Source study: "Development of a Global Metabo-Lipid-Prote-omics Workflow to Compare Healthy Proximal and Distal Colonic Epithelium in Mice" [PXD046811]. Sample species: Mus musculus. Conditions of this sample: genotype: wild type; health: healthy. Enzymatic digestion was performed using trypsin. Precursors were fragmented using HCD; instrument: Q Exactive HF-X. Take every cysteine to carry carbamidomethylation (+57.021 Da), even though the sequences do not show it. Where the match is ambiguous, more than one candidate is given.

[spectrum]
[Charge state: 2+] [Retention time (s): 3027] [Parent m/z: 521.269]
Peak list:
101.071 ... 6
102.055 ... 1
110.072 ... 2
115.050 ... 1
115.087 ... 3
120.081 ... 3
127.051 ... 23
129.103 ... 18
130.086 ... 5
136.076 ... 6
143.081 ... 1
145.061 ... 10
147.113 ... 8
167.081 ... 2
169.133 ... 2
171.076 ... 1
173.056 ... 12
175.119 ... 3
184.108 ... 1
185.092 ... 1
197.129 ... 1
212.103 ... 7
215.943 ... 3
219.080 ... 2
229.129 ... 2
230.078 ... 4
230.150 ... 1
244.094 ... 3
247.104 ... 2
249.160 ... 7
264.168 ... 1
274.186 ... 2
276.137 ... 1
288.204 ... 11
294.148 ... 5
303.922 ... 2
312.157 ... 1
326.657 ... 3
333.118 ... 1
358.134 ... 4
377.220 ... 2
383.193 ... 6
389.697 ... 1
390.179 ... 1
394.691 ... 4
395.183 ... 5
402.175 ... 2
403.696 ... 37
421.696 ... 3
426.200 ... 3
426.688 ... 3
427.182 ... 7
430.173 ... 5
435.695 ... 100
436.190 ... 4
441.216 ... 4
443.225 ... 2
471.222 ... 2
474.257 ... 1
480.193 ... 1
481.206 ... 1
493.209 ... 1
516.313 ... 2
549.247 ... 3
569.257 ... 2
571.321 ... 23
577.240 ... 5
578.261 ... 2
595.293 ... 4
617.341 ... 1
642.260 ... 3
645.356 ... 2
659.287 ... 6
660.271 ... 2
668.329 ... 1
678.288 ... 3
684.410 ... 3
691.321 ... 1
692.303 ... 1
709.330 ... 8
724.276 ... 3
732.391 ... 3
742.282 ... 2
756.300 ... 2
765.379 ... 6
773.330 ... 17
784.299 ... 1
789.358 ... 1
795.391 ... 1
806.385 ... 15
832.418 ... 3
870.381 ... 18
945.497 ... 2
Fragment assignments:
y5	571.321
y2	288.204
immonium Q	101.071
b4	358.134
b3	230.078
y1	175.119
y6	684.410
a5	443.225
b5	471.222
b2	115.050
Ranked matches: {"GGDQIPADIR": 0.90}
Elemental formula: C43H72N14O16
Explained intensity: 11%
Bond coverage: 6 of 9
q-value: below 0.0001
Measured neutral mass: 1040.523 Da
Order not fixed by the main ion series: P6-D8